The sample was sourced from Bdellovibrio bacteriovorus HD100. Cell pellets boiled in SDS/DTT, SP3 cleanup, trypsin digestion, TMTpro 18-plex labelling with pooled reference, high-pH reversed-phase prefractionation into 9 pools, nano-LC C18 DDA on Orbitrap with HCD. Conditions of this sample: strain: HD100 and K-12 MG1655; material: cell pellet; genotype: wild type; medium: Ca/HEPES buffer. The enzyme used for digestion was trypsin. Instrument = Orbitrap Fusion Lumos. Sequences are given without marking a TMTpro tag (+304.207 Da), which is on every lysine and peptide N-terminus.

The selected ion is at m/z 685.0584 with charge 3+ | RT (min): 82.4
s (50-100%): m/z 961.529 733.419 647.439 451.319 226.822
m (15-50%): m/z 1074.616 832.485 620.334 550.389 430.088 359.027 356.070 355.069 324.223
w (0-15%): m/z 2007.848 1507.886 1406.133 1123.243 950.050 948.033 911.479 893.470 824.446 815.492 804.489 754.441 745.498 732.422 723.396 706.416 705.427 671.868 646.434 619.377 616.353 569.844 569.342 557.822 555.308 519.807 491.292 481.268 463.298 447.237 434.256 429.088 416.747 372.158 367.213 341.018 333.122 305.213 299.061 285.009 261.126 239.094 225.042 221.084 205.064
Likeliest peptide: WELVELM[Oxidation]GQPVK
Confidence: near certain, 99%
Mods: oxidation on M7; Elemental formula: C82[13C]14H155N17[15N]4O25S; Error: -2.0 ppm; Intensity explained: 55%
Explained peaks: internal M[Oxidation]G at 205.064; internal LM[Oxidation] at 261.126; cleaved tag at 305.213; y3(2+) at 324.223; internal M[Oxidation]GQ at 333.122; y1 at 451.319; a1 at 463.298; b1 at 491.292; y2 at 550.389; b2 at 620.334; y3 at 647.439; a3 at 705.427; b3 at 733.419; a4 at 804.489; y5-NH3 at 815.492; b4 at 832.485; b5 at 961.529; b6 at 1074.616